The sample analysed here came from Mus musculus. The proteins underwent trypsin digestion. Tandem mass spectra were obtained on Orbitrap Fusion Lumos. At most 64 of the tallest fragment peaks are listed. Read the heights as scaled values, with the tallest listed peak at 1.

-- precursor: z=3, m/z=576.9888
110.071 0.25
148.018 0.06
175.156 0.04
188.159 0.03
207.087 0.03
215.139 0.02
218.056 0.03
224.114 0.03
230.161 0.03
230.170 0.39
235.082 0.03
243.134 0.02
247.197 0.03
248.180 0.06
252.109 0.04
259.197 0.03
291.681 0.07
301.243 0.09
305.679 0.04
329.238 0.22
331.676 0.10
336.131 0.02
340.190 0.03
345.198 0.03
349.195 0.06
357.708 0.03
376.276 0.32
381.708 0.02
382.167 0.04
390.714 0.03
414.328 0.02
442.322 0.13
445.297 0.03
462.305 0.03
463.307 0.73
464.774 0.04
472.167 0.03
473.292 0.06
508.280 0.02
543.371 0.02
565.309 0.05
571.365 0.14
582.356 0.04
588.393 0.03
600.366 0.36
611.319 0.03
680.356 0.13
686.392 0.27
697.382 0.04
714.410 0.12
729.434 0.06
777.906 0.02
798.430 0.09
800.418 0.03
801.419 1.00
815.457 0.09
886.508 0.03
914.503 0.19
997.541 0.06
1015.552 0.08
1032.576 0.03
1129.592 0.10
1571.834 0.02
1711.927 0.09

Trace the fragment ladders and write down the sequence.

Precursor: m/z 576.9888; charge: 3+; neutral mass: 1727.945 Da.

Here is the y series, read from the C-terminus and starting from water plus a proton (19.018):
y1 376.276: +357.258 = K(+229.16)
y2 463.307: +87.031 = S
y3 600.366: +137.059 = H
y4 714.410: +114.044 = N
y5 815.457: +101.047 = T
From the last y ion to the intact peptide (MH+): 913.49 = residues left unassigned

b series read N-terminus first; origin at a proton (1.007):
b1 329.238: +328.231 = V with the terminal +229.16
b2 442.322: +113.084 = L/I
b3 571.365: +129.043 = E
b4 686.392: +115.027 = D
b5 801.419: +115.027 = D
b6 914.503: +113.084 = L/I
b7 1015.552: +101.049 = T
b8 1129.592: +114.040 = N
From the end of the b ladder to the whole peptide (MH+, less water): 581.35 = residues left unassigned

Matched to (+229.16)-VLEDDITNHSK(+229.16), 1727.946 Da calc. Telling L from I takes more than these masses.

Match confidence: firm
Labelled peaks: Imm-H at 110.071, internal-IT at 215.139, internal-NH-CO at 224.114, cleaved tag at 230.170, internal-LE at 243.134, internal-NH at 252.109, y3-H2O++ at 291.681, a1 at 301.243, b1 at 329.238, y4-NH3++ at 349.195, y4++ at 357.708, y1 at 376.276, a2 at 414.328, b2 at 442.322, y2-H2O at 445.297, y2 at 463.307, y6++ at 464.774, a3 at 543.371, b3 at 571.365, y3-H2O at 582.356, y3 at 600.366, b4 at 686.392, y4-NH3 at 697.382, y4 at 714.410, y5-NH3 at 798.430, b5 at 801.419, y5 at 815.457, a6 at 886.508, b6 at 914.503, b7-H2O at 997.541, b7 at 1015.552, b8 at 1129.592